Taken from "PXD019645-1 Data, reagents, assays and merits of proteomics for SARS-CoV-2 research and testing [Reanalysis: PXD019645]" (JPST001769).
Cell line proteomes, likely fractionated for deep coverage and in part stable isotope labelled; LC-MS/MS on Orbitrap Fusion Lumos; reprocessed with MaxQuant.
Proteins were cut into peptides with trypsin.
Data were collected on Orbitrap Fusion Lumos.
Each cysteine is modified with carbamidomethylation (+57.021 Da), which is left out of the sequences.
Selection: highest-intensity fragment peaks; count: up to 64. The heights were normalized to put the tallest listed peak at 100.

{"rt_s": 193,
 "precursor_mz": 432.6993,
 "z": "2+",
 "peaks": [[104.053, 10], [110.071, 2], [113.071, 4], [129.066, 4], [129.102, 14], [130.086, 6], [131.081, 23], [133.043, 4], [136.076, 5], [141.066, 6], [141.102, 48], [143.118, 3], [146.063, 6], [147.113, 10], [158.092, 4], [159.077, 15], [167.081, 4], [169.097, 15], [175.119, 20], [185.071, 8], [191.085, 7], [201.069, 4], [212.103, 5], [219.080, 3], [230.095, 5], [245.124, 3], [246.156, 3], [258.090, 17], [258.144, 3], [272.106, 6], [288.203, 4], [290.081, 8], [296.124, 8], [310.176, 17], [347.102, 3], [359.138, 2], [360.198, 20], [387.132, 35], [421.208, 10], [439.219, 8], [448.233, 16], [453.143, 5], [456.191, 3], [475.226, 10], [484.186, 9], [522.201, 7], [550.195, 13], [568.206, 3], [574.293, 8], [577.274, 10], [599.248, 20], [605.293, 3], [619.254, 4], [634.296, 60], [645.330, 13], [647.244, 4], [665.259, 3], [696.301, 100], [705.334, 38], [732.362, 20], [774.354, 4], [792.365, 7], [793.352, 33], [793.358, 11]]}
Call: APPCEYK
Certainty: 99%
Formula: C38H57N9O12S; Share of listed intensity explained: 45%; Bonds covered: 6 of 6; Precursor neutral mass: 863.384 Da
Ions assigned: 129.102 is y(1)-18, 130.086 is y(1)-17, 133.043 is imm C(cam), 136.076 is imm Y, 141.102 is a(2), 147.113 is y(1), 169.097 is b(2), 310.176 is y(2), 387.132 is internal PCE, 421.208 is y(3)-18, 439.219 is y(3), 453.143 is internal CEY, 484.186 is internal PPCE, 550.195 is internal PCEY, 599.248 is y(4), 647.244 is internal PPCEY, 696.301 is y(5), 793.352 is y(6)